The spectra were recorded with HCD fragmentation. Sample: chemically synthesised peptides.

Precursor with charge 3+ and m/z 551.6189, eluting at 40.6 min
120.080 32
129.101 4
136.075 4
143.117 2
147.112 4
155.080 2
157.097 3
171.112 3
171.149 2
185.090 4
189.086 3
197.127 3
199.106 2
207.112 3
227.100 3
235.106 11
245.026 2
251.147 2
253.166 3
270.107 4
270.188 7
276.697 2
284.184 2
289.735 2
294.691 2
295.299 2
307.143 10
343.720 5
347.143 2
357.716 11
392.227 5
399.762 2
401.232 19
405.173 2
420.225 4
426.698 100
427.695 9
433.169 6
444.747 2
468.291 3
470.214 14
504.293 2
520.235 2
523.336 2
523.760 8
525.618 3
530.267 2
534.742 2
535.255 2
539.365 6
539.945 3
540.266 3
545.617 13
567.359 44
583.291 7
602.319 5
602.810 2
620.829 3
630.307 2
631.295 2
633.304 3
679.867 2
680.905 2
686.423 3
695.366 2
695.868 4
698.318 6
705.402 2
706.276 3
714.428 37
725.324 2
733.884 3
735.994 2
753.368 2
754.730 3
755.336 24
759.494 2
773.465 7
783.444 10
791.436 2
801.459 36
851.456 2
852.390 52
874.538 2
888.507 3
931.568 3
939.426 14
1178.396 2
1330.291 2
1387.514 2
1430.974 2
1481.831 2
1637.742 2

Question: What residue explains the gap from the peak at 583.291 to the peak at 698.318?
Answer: Delta = 115.027; match: aspartate (D) (residue mass 115.027).

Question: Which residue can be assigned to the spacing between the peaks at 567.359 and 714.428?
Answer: Delta = 147.069; match: phenylalanine (F) (residue mass 147.068).

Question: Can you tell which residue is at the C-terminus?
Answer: Lysine, i.e. K.

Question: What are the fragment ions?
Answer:
120.080 → Imm-F
129.101 → y1-H2O
136.075 → Imm-Y
147.112 → y1
155.080 → int PG
157.097 → int SP-CO
171.112 → int PT-CO
185.090 → int SP
199.106 → int PT
207.112 → int FS-CO
235.106 → int FS
253.166 → b2-NH3
270.107 → int PGD
270.188 → b2
284.184 → b5++
307.143 → y2
357.716 → b6++
392.227 → b7-H2O++
401.232 → b7++
420.225 → y3
426.698 → y7++
433.169 → int PGDY
468.291 → b4
470.214 → y8++
534.742 → y9-H2O++
539.365 → a5
545.617 → precursor-H2O+++
567.359 → b5
583.291 → y4
698.318 → y5
714.428 → b6
755.336 → y6
773.465 → a7
783.444 → b7-H2O
801.459 → b7
852.390 → y7
939.426 → y8

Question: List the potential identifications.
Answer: LRPTVFSPGDYIC(cam)K - 99%